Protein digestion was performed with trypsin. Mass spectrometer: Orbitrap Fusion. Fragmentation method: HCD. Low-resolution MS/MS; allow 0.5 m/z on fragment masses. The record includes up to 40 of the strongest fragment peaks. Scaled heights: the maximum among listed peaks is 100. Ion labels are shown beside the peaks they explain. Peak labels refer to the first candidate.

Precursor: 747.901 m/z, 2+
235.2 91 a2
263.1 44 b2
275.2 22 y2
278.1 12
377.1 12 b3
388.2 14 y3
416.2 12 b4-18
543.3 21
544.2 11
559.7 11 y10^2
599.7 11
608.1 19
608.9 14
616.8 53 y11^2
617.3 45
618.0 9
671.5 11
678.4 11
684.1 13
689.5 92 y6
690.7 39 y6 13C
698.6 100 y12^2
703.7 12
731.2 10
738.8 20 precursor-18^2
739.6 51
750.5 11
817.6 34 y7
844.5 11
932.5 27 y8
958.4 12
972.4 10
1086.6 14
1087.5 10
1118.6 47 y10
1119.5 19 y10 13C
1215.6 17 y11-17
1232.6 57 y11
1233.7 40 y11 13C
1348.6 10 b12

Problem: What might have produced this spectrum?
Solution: {"VYNGEDKPGFLKK": "very strong"}